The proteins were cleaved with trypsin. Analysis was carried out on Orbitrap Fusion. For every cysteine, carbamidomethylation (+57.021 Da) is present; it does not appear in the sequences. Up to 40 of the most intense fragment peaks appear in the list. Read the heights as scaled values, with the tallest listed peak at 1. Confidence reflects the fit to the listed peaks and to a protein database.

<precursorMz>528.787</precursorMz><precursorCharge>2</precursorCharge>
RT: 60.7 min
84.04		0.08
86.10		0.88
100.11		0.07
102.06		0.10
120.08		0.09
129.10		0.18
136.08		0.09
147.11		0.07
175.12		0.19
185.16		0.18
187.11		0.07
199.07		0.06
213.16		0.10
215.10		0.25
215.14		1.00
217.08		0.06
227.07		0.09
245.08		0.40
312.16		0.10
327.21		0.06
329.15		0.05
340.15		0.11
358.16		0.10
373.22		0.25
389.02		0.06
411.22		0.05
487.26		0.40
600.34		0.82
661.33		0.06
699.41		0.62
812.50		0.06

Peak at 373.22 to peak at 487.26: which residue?
Delta = 114.04; match: asparagine (N) (residue mass 114.04).

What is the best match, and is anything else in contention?
  EDIVLNPTR, 0.99

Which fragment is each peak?
mz,ion
86.10,imm L/I
600.34,y5
699.41,y6
487.26,y4
245.08,b2
373.22,y3
175.12,y1
185.16,int. IV-CO
340.15,b3-H2O
358.16,b3
102.06,a1
213.16,int. IV
227.07,b2-H2O
84.04,imm E-H2O
812.50,y7
217.08,a2

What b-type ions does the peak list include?
b2 and b3.